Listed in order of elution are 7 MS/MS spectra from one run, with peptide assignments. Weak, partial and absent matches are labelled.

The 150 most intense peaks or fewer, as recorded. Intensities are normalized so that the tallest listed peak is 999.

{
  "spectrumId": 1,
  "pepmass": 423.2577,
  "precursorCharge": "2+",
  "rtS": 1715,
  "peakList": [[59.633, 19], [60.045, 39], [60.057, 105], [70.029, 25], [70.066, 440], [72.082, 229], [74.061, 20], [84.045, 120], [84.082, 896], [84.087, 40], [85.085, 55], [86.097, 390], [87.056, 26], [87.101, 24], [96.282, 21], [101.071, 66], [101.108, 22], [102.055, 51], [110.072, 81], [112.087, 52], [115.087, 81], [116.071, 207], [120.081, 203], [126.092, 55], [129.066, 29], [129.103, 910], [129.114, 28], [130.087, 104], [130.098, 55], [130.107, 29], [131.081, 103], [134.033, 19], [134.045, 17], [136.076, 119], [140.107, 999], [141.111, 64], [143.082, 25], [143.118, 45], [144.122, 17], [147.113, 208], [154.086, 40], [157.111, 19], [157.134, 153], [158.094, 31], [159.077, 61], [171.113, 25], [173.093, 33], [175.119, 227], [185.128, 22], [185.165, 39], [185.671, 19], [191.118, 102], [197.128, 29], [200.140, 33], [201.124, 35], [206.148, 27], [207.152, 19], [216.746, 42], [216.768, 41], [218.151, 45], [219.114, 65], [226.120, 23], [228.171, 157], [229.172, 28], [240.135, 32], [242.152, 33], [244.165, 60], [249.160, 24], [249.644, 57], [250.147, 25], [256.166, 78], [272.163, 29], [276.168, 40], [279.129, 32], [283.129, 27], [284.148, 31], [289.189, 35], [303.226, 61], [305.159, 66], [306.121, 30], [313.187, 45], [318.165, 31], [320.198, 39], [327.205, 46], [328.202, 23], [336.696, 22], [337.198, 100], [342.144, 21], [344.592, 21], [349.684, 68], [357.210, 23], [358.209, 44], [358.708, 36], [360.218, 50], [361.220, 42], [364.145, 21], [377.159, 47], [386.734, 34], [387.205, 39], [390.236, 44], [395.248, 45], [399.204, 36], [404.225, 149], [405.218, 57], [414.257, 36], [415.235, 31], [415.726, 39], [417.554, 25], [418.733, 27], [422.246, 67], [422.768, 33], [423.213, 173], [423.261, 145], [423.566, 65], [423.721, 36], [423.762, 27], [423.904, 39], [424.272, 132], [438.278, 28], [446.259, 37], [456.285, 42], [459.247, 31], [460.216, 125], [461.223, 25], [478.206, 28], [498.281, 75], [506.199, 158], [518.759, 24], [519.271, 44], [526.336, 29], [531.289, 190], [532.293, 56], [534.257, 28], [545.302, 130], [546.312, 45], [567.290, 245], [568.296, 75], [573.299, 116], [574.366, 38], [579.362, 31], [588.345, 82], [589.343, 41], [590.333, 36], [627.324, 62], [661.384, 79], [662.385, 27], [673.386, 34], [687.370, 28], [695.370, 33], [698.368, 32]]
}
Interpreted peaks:
147.11,y1
218.15,y2
289.19,y3
390.24,y4
574.37,y5
661.38,y6
272.16,b2
456.29,b3
129.10,y1-18
130.09,y1-17
200.14,y2-18
201.12,y2-17
438.28,b3-18
157.13,a1
244.17,a2
414.26,precursor-18^2+
423.26,precursor^2+
60.05,S immonium
74.06,T immonium
84.08,K-17 immonium
101.11,K immonium
85.09,K-17 immonium 13C
423.76,precursor^2+ 13C
662.39,y6 13C
Top candidate: K(+56.03)SK(+56.03)TAAK (low)

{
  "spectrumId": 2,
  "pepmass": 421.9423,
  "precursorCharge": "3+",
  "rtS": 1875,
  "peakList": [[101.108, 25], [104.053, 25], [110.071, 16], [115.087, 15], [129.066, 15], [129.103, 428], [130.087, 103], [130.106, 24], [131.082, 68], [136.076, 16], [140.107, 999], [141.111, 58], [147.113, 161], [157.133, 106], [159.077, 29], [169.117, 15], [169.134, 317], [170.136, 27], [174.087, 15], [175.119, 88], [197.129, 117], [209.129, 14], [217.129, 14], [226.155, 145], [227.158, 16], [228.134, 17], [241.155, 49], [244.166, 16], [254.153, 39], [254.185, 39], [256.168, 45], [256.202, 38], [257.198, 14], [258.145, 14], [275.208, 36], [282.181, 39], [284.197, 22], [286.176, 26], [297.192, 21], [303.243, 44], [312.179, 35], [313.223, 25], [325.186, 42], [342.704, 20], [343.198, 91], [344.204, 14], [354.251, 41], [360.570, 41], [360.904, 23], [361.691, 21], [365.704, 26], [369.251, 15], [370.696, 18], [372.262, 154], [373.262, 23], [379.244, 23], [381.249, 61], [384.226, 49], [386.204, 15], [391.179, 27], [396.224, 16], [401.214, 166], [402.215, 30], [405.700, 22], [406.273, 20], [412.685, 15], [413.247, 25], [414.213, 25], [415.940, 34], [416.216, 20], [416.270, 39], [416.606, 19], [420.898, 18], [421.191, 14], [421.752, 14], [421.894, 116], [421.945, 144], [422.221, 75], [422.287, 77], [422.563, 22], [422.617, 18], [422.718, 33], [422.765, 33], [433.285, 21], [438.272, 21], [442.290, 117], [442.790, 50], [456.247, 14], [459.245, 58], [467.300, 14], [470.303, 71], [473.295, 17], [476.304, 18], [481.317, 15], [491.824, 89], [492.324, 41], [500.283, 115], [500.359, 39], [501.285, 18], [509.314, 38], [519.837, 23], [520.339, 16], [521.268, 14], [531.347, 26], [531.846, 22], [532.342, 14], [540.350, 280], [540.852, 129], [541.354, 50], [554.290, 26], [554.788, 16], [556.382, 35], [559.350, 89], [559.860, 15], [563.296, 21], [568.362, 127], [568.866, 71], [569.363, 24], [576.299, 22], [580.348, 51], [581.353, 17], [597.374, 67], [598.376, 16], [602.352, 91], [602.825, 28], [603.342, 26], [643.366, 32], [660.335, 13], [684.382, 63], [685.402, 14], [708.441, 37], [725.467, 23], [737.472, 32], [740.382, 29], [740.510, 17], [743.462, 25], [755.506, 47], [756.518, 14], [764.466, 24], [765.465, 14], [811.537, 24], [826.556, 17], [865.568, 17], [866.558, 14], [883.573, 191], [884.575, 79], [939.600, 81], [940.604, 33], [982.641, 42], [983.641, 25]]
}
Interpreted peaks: none
Top candidate: no peptide assigned

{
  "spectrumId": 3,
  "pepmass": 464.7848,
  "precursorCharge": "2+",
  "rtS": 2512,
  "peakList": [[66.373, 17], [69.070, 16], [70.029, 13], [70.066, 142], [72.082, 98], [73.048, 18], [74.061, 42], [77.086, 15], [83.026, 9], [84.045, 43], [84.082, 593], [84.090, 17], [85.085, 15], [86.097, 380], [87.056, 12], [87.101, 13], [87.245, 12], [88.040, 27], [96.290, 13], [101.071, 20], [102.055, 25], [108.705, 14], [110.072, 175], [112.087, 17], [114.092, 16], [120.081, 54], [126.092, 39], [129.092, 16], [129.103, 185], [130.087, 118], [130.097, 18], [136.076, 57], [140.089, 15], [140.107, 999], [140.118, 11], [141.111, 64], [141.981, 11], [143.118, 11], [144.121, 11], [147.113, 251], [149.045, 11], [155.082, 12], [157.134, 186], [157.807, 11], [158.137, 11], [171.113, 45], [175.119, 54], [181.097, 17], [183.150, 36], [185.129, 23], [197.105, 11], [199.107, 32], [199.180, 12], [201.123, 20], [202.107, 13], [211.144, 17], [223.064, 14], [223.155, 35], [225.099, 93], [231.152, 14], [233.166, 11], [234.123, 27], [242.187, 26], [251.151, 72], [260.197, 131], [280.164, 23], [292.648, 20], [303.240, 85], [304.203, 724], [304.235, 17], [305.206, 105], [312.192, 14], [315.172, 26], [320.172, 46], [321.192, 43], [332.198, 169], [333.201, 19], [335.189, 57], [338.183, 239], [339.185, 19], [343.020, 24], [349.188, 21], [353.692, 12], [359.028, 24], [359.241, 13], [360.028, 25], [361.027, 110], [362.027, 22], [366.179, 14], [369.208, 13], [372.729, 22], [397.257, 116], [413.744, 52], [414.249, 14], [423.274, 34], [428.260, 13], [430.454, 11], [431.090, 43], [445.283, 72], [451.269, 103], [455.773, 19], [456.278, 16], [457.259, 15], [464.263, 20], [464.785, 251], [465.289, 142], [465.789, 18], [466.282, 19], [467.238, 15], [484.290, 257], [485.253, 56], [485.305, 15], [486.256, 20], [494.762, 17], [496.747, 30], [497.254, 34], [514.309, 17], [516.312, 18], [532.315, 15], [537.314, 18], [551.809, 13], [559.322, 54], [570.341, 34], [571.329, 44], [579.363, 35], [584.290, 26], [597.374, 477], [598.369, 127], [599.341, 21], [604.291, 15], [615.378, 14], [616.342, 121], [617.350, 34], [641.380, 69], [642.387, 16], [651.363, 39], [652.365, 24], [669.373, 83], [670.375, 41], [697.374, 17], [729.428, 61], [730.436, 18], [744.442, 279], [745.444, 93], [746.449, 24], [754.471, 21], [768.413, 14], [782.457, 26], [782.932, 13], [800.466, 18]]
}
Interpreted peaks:
147.11,y1
260.20,y2
397.26,y3
484.29,y4
597.37,y5
744.44,y6
372.73,y6^2+
332.20,b2
445.28,b3
532.32,b4
669.37,b5
335.19,b5^2+
782.46,b6
129.10,y1-18
130.09,y1-17
242.19,y2-18
466.28,y4-18
579.36,y5-18
315.17,b2-17
428.26,b3-17
514.31,b4-18
651.36,b5-18
157.13,a1
304.20,a2
641.38,a5
464.79,precursor^2+
197.11,int SH-28
201.12,int IS
223.16,int HI-28
225.10,int SH
251.15,int HI
320.17,int ISH-18
338.18,int ISH
451.27,int ISHI
485.25,int FISH
84.08,K-17 immonium
86.10,L/I immonium
110.07,H immonium
120.08,F immonium
85.09,K-17 immonium 13C
87.10,L/I immonium 13C
158.14,a1 13C
305.21,a2 13C
333.20,b2 13C
339.19,int ISH 13C
465.29,precursor^2+ 13C
465.79,precursor^2+ 13C2
486.26,int FISH 13C
642.39,a5 13C
652.37,b5-18 13C
670.38,b5 13C
745.44,y6 13C
746.45,y6 13C2
Top candidate: K(+56.03)FISHIK (fairly high)
Intensity explained: 62%
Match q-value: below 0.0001

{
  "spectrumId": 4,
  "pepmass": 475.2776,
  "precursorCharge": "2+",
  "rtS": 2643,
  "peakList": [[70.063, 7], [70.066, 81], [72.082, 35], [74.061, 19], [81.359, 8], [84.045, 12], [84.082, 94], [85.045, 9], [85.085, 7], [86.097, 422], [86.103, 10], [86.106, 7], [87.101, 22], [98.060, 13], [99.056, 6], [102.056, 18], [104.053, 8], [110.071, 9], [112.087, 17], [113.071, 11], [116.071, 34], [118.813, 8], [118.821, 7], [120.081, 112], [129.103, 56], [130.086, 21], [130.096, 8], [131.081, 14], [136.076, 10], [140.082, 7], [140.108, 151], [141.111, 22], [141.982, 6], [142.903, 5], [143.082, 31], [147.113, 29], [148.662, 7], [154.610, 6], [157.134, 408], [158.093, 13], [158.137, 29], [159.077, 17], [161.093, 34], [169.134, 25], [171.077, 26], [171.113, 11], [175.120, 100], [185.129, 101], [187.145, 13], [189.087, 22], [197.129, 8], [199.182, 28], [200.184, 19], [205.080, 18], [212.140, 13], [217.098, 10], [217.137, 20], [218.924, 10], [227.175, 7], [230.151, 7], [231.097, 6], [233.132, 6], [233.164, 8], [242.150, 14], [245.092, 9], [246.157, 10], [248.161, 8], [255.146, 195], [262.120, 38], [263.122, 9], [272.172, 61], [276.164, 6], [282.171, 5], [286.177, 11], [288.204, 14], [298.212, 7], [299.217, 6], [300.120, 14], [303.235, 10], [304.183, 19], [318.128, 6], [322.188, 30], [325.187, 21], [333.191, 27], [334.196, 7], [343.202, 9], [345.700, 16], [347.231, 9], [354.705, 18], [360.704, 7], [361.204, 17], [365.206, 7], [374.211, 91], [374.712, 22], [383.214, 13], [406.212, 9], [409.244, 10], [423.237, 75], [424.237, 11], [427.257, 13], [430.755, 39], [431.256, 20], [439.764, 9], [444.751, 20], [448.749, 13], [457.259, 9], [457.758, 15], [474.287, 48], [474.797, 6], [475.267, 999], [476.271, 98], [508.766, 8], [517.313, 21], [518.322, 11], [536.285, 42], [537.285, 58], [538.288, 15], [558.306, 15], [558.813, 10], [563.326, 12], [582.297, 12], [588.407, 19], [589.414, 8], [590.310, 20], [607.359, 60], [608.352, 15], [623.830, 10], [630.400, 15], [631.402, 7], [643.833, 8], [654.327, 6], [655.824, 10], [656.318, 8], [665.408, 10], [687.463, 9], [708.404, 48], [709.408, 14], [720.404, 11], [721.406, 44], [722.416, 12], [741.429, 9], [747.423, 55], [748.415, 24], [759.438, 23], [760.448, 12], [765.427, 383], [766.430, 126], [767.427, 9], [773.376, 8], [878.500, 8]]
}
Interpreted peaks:
175.12,y1
322.19,y2
423.24,y3
607.36,y4
304.18,y4^2+
708.40,y5
354.71,y5^2+
765.43,y6
383.21,y6^2+
439.76,y7^2+
185.13,b2
242.15,b3
343.20,b4
158.09,y1-17
406.21,y3-17
345.70,y5-18^2+
747.42,y6-18
374.21,y6-18^2+
430.76,y7-18^2+
325.19,b4-18
157.13,a2
131.08,int GT-28
159.08,int GT
171.11,int LG
286.18,int TK(+56.03)
74.06,T immonium
86.10,L/I immonium
112.09,R-17 immonium
120.08,F immonium
87.10,L/I immonium 13C
158.14,a2 13C
374.71,y6-18^2+ 13C
424.24,y3 13C
431.26,y7-18^2+ 13C
709.41,y5 13C
766.43,y6 13C
767.43,y6 13C2
Top candidate: ALGTK(+56.03)TFR (fairly high)
Intensity explained: 43%
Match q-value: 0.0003

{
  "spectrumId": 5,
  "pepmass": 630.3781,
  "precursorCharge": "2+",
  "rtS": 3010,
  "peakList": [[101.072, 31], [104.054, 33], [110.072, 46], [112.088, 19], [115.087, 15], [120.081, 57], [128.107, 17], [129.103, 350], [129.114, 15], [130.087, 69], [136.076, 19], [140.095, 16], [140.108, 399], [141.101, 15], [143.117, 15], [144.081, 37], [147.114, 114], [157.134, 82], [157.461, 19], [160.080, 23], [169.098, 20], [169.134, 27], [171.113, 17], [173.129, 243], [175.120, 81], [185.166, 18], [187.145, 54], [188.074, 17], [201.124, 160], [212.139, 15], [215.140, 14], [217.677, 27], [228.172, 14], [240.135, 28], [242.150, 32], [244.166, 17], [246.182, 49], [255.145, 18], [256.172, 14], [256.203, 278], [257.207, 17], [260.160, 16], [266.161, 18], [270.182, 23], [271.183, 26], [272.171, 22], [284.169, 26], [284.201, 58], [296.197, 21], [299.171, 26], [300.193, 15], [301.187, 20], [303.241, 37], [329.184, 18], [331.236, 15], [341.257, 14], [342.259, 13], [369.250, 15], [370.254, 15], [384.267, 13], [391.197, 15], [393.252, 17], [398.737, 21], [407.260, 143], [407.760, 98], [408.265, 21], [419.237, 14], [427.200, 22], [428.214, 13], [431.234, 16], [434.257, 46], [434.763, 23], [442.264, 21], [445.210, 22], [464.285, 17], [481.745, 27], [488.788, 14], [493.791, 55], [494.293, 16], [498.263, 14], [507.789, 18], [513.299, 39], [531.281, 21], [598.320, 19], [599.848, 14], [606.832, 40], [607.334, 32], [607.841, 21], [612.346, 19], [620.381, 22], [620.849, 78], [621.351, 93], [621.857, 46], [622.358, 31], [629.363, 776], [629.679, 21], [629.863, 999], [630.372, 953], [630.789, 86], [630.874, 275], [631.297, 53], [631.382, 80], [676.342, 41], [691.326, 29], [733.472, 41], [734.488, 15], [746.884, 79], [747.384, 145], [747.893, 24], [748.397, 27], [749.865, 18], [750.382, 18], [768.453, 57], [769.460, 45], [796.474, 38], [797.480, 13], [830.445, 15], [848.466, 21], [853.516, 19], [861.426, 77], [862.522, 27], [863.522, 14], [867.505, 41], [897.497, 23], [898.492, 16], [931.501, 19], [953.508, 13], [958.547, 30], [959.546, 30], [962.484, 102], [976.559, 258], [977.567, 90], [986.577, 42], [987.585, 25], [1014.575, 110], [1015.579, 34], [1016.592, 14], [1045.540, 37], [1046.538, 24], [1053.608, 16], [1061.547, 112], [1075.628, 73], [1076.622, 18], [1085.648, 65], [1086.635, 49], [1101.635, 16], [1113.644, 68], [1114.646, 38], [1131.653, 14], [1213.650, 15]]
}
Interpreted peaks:
147.11,y1
246.18,y2
393.25,y3
464.29,y4
620.38,y5
733.47,y6
862.52,y7
976.56,y8
488.79,y8^2+
1075.63,y9
284.20,b2
796.47,b6
398.74,b6^2+
867.51,b7
434.26,b7^2+
1014.58,b8
507.79,b8^2+
1113.64,b9
129.10,y1-18
130.09,y1-17
228.17,y2-18
958.55,y8-18
157.13,a1
256.20,a2
986.58,a8
1085.65,a9
112.09,R-17 immonium
120.08,F immonium
129.11,R immonium
257.21,a2 13C
434.76,b7^2+ 13C
797.48,b6 13C
863.52,y7 13C
959.55,y8-18 13C
977.57,y8 13C
987.59,a8 13C
1015.58,b8 13C
1076.62,y9 13C
1114.65,b9 13C
Top candidate: K(+56.03)VNELRAFVK (fairly high)
Intensity explained: 25%
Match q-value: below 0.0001

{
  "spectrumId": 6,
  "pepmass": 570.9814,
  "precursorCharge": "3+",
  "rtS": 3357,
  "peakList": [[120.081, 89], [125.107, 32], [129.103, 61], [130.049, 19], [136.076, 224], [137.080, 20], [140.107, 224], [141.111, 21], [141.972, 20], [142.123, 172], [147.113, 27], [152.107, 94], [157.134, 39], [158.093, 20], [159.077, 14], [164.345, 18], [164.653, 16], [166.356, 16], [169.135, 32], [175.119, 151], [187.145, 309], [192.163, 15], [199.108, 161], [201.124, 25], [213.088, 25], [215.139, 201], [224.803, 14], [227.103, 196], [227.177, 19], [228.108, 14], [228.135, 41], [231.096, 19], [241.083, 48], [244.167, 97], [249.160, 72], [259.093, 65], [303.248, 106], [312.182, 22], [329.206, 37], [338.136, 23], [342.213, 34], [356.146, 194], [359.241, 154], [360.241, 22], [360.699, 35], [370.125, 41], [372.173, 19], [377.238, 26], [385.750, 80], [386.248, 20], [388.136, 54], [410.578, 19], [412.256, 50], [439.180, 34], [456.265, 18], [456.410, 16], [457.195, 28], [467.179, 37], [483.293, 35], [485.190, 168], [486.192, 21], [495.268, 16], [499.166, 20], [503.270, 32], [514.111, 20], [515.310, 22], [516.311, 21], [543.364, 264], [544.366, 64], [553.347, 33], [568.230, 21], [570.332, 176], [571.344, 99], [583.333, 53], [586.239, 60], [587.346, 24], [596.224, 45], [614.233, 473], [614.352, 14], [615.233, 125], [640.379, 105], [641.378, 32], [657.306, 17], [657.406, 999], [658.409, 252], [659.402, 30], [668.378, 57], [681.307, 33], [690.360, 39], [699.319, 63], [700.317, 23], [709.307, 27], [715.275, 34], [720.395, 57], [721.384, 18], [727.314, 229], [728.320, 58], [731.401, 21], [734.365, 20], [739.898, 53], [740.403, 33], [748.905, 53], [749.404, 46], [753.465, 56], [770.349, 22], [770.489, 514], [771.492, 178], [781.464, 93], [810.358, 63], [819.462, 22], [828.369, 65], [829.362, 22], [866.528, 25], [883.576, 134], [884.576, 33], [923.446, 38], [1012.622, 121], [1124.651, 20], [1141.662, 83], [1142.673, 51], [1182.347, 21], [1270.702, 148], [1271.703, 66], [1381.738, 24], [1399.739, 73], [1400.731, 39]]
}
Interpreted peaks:
175.12,y1
359.24,y2
543.36,y3
657.41,y4
329.21,y4^2+
770.49,y5
385.75,y5^2+
883.58,y6
1012.62,y7
1141.66,y8
1270.70,y9
1399.74,y10
748.91,y11^2+
215.14,b2
699.32,b6
828.37,b7
158.09,y1-17
342.21,y2-17
640.38,y4-17
753.47,y5-17
377.24,y5-17^2+
1381.74,y10-18
739.90,y11-18^2+
681.31,b6-18
810.36,b7-18
923.45,b8-18
187.15,a2
199.11,int TP
227.10,int PE
227.18,int IL
228.14,int LN
231.10,int EE-28
241.08,int EE-18
259.09,int EE
338.14,int PEE-18
356.15,int PEE
370.13,int EEE-18
388.14,int EEE
412.26,int LNK(+56.03)
457.20,int TPEE
483.29,int NK(+56.03)K(+56.03)
485.19,int PEEE
614.23,int PEEEE
727.31,int PEEEEI
228.11,int PE 13C
360.24,y2 13C
386.25,y5^2+ 13C
486.19,int PEEE 13C
544.37,y3 13C
615.23,int PEEEE 13C
641.38,y4-17 13C
658.41,y4 13C
700.32,b6 13C
728.32,int PEEEEI 13C
740.40,y11-18^2+ 13C
749.40,y11^2+ 13C
771.49,y5 13C
884.58,y6 13C
1142.67,y8 13C
1271.70,y9 13C
1400.73,y10 13C
Top candidate: LTPEEEEILNK(+56.03)K(+56.03)R (fairly high)
Intensity explained: 70%
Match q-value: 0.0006

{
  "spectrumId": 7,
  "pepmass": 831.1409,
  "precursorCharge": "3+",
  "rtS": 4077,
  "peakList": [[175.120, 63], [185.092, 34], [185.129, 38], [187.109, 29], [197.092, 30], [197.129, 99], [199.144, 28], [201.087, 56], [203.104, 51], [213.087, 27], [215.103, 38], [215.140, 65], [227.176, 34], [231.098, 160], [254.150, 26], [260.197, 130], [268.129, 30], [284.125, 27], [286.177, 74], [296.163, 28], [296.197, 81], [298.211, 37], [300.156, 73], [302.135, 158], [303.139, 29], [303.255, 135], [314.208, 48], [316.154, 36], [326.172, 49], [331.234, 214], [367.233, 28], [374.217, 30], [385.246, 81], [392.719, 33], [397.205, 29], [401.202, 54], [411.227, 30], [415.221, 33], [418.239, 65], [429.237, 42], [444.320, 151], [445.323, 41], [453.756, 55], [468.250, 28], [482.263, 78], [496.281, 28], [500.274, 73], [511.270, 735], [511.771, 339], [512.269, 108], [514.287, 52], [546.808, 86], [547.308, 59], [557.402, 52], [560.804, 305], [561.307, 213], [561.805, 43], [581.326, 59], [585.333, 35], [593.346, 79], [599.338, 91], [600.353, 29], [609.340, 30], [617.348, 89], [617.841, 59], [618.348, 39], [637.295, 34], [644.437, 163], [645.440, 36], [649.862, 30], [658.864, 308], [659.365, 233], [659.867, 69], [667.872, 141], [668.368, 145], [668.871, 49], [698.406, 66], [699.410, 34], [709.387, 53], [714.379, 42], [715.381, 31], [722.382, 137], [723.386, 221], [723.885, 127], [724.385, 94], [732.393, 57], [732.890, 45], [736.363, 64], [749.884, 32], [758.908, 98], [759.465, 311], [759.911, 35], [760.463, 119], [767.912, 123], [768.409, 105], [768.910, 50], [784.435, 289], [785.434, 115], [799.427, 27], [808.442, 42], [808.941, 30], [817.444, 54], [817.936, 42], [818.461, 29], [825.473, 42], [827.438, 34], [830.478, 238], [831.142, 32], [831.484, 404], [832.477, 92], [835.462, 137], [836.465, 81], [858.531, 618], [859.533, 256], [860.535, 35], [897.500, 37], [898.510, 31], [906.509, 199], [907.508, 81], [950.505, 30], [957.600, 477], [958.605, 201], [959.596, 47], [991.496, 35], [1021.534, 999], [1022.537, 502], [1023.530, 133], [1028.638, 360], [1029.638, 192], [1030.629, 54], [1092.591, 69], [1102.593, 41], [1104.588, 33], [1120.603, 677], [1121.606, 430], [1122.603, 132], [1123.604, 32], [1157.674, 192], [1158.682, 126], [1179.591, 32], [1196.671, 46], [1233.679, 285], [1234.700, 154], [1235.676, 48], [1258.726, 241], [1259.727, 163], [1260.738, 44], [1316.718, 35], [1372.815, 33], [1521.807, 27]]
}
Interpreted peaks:
260.20,y2
331.23,y3
444.32,y4
557.40,y5
644.44,y6
759.47,y7
858.53,y8
957.60,y9
1028.64,y10
1157.67,y11
1258.73,y12
286.18,b2
385.25,b3
593.35,b5
722.38,b6
835.46,b7
418.24,b7^2+
906.51,b8
453.76,b8^2+
1021.53,b9
511.27,b9^2+
1120.60,b10
560.80,b10^2+
1233.68,b11
617.35,b11^2+
667.87,b12^2+
732.39,b13^2+
767.91,b14^2+
817.44,b15^2+
314.21,y3-17
367.23,b3-18
1102.59,b10-18
1316.72,b12-18
658.86,b12-18^2+
723.39,b13-18^2+
758.91,b14-18^2+
808.44,b15-18^2+
825.47,precursor-17^3+
831.14,precursor^3+
185.13,int LA
187.11,int DV-28
197.13,int LT-18
199.14,int VV
201.09,int AE
203.10,int TE-28
213.09,int TE-18
215.10,int DV
215.14,int LT
227.18,int IL
231.10,int TE
284.13,int TEA-18
298.21,int ILA
300.16,int LAD
302.14,int TEA
316.15,int DSI
401.20,int TEAV
415.22,int LTEA
429.24,int DVLT
303.14,int TEA 13C
445.32,y4 13C
511.77,b9^2+ 13C
512.27,b9^2+ 13C2
561.31,b10^2+ 13C
561.81,b10^2+ 13C2
645.44,y6 13C
659.37,b12-18^2+ 13C
659.87,b12-18^2+ 13C2
668.37,b12^2+ 13C
668.87,b12^2+ 13C2
723.89,b13-18^2+ 13C
724.39,b13-18^2+ 13C2
732.89,b13^2+ 13C
760.46,y7 13C
768.41,b14^2+ 13C
768.91,b14^2+ 13C2
808.94,b15-18^2+ 13C
836.47,b7 13C
859.53,y8 13C
860.54,y8 13C2
907.51,b8 13C
958.61,y9 13C
1022.54,b9 13C
1029.64,y10 13C
1121.61,b10 13C
1122.60,b10 13C2
1123.60,b10 13C3
1158.68,y11 13C
1259.73,y12 13C
1260.74,y12 13C2
Top candidate: TK(+56.03)VHAELADVLTEAVVDSILAIK (fairly high)
Intensity explained: 78%
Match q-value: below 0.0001

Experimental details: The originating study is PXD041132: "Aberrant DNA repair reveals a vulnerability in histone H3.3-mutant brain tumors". The sample was taken from Homo sapiens. Sample conditions: strain: U2OS; material: cells (histone gel bands from total extract). Digest: trypsin. Setup: Q Exactive HF, HCD.